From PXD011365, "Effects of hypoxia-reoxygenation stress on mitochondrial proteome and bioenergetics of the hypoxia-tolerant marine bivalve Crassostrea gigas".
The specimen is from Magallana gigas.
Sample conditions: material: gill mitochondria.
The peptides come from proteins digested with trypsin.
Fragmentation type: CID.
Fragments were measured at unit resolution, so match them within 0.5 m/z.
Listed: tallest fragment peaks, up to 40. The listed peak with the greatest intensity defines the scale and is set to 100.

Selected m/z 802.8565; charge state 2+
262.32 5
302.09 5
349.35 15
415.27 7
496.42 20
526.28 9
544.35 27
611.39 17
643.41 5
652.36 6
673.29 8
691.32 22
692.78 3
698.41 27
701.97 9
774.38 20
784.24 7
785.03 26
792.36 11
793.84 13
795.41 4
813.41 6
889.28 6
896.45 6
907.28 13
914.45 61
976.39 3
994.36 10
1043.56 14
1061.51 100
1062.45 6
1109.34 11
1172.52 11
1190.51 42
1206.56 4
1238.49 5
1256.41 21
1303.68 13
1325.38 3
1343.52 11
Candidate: SDVLEFTDSDFSSR
Assignment confidence: confident
Mods: none; Precursor mass error: -1.1 ppm; Intensity explained: 93%; Cleavages seen: 11 of 13; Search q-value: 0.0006; Termini: one end was not made by the enzyme; Residues whose order the peaks leave open: S1-D2, S13-R14
Assignments: 262.32 y2, 302.09 b3, 349.35 y3, 415.27 b4, 496.42 y4, 526.28 b5-H2O, 544.35 b5, 611.39 y5, 643.41 y11-H2O^2+, 652.36 y11^2+, 673.29 b6-H2O, 691.32 b6, 692.78 y12-H2O^2+, 698.41 y6, 701.97 y12^2+, 774.38 b7-H2O, 792.36 b7, 793.84 p-H2O^2+, 795.41 y7-H2O, 813.41 y7, 889.28 b8-H2O, 896.45 y8-H2O, 907.28 b8, 914.45 y8, 976.39 b9-H2O, 994.36 b9, 1043.56 y9-H2O, 1061.51 y9, 1062.45 y9 M+1, 1109.34 b10, 1172.52 y10-H2O, 1190.51 y10, 1238.49 b11-H2O, 1256.41 b11, 1303.68 y11, 1343.52 b12